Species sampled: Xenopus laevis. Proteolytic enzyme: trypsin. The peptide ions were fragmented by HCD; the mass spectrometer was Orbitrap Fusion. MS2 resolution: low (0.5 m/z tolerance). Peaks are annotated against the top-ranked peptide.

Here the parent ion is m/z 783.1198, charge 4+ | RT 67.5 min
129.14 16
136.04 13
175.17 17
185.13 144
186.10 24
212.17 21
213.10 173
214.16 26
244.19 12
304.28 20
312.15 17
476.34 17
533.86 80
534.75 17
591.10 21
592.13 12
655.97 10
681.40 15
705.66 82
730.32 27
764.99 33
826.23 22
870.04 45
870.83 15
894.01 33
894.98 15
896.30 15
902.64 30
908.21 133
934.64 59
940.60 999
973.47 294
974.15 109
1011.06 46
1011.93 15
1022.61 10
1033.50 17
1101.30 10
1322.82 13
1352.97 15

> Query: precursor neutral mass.
It comes to 3128.450 Da, via (m/z − 1.00728) × 4.

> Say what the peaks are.
y4 2+ = 304.28; y8 2+ = 533.86; y9 2+ = 591.10; y12 2+ = 764.99; y14 2+ = 894.01; y20 3+ = 826.23; y21 3+ = 870.04; y22 3+ = 908.21; y24 3+ = 973.47; y25 3+ = 1011.06; b2 = 213.10; a2 = 185.13; imm(Y) = 136.04

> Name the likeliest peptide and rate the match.
VIVPNMEFRAADEEAFEDNSEEYIRR, probability 0.99

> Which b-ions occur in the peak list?
b2.

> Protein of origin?
Exportin-2 (cse1l, Q6GMY9), residues 347 to 372 (not unique: other genes encoding it, 3).